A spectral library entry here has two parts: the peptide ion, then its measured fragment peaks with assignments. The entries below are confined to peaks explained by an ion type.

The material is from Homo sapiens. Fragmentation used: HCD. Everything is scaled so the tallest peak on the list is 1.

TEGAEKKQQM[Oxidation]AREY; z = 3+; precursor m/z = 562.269
- 1069.505 | 0.05 <y(8)>
- 1005.501 | 0.03 <y(8)-CH4SO>
- 941.409 | 0.07 <y(7)>
- 877.416 | 0.04 <y(7)-CH4SO>
- 813.353 | 0.04 <y(6)>
- 792.373 | 0.19 <y(13)^2>
- 783.372 | 0.06 <y(13)-H2O^2>
- 760.374 | 0.05 <y(13)-CH4SO^2>
- 749.351 | 0.03 <y(6)-CH4SO>
- 727.852 | 1.00 <y(12)^2>
- 719.342 | 0.09 <y(12)-NH3^2>
- 718.849 | 0.03 <y(12)-H2O^2>
- 699.342 | 0.08 <y(11)^2>
- 695.853 | 0.40 <y(12)-CH4SO^2>
- 685.291 | 0.03 <y(5)>
- 667.346 | 0.02 <y(11)-CH4SO^2>
- 663.823 | 0.11 <y(10)^2>
- 654.819 | 0.02 <y(10)-H2O^2>
- 621.298 | 0.02 <y(5)-CH4SO>
- 599.303 | 0.10 <y(9)^2>
- 567.302 | 0.03 <y(9)-CH4SO^2>
- 556.263 | 0.09 <precursor-H2O^3>
- 540.935 | 0.15 <precursor-CH4SO^3>
- 538.262 | 0.04 <y(4)>
- 535.261 | 0.05 <y(8)^2>
- 528.586 | 0.06 <y(13)^3>
- 514.298 | 0.02 <int(EKKQ)>
- 485.905 | 0.14 <y(12)^3+i>
- 485.571 | 0.11 <y(12)^3>
- 467.225 | 0.02 <y(3)>
- 288.117 | 0.06 <b(3)>
- 231.096 | 0.29 <b(2)>
- 213.087 | 0.03 <b(2)-H2O>
- 203.102 | 0.66 <a(2)>
- 187.070 | 0.02 <int(EG)>
- 159.076 | 0.04 <int(EG-CO)>
- 102.054 | 0.03 <immonium E>
Estimated probability: 0.99

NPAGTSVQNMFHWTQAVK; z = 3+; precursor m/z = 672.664
- 1261.622 | 0.23 <y(10)>
- 1147.568 | 0.16 <y(9)>
- 1016.538 | 0.30 <y(8)>
- 902.947 | 0.38 <y(16)^2>
- 869.466 | 0.47 <y(7)>
- 867.428 | 1.00 <y(15)^2>
- 858.919 | 0.24 <y(15)-NH3^2>
- 858.424 | 0.13 <y(15)-H2O^2>
- 838.916 | 0.23 <y(14)^2>
- 788.389 | 0.69 <y(13)^2>
- 744.875 | 0.35 <y(12)^2>
- 732.407 | 0.44 <y(6)>
- 695.344 | 0.30 <y(11)^2>
- 686.832 | 0.29 <y(11)-NH3^2>
- 634.651 | 0.44 <y(17)^3>
- 631.313 | 0.12 <y(10)^2>
- 546.326 | 0.20 <y(5)>
- 435.239 | 0.13 <y(7)^2>
- 323.136 | 0.13 <b(4)-NH3>
- 283.141 | 0.29 <b(3)>
- 266.114 | 0.50 <b(3)-NH3>
- 265.131 | 0.19 <b(3)-H2O>
- 246.182 | 0.19 <y(2)>
- 212.104 | 0.74 <b(2)>
- 195.077 | 0.39 <b(2)-NH3>
- 184.109 | 0.28 <a(2)>
- 169.098 | 0.14 <int(PA)>
- 147.113 | 0.36 <y(1)>
- 141.102 | 0.14 <int(PA-CO)>
- 130.087 | 0.17 <y(1)-NH3>
- 129.103 | 0.52 <y(1)-H2O>
- 120.081 | 0.20 <immonium F>
- 110.072 | 0.13 <immonium H>
Estimated probability: 0.99

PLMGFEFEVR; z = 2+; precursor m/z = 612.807
- 1127.556 | 0.26 <y(9)>
- 1014.470 | 1.00 <y(8)>
- 883.426 | 0.64 <y(7)>
- 826.419 | 0.09 <y(6)>
- 679.336 | 0.07 <y(5)>
- 550.300 | 0.08 <y(4)>
- 274.187 | 0.05 <y(2)>
- 211.144 | 0.56 <b(2)>
- 183.149 | 0.81 <a(2)>
- 175.119 | 0.16 <y(1)>
- 120.081 | 0.06 <immonium F>
Estimated probability: 0.99

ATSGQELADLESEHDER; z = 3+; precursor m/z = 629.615
- 1313.590 | 0.22 <y(11)>
- 1200.510 | 0.46 <y(10)>
- 1129.466 | 0.57 <y(9)>
- 1014.438 | 0.40 <y(8)>
- 901.355 | 0.64 <y(7)>
- 857.879 | 0.53 <y(15)^2>
- 814.359 | 0.46 <y(14)^2>
- 777.333 | 0.30 <y(13)-NH3^2>
- 772.320 | 0.74 <y(6)>
- 721.812 | 0.52 <y(12)^2>
- 712.813 | 0.37 <y(12)-H2O^2>
- 685.295 | 0.10 <y(5)>
- 657.303 | 0.60 <y(11)^2>
- 600.759 | 0.51 <y(10)^2>
- 565.240 | 0.12 <y(9)^2>
- 556.246 | 0.34 <y(4)>
- 507.726 | 0.14 <y(8)^2>
- 419.188 | 0.06 <y(3)>
- 402.159 | 0.22 <y(3)-NH3>
- 315.128 | 0.07 <int(GQE)>
- 304.160 | 1.00 <y(2)>
- 300.154 | 0.10 <int(LAD)>
- 299.132 | 0.08 <b(4)-H2O>
- 278.628 | 0.06 <y(4)^2>
- 273.117 | 0.14 <int(SGQ)>
- 258.106 | 0.09 <int(QE)>
- 255.107 | 0.13 <int(SGQ-H2O)>
- 243.133 | 0.10 <int(EL)>
- 242.113 | 0.16 <b(3)-H2O>
- 189.085 | 0.06 <int(TS)>
- 186.087 | 0.07 <int(GQ)>
- 175.118 | 0.07 <y(1)>
- 173.091 | 0.54 <b(2)>
- 155.081 | 0.13 <b(2)-H2O>
- 145.097 | 0.60 <a(2)>
- 145.060 | 0.07 <int(SG)>
Estimated probability: 0.99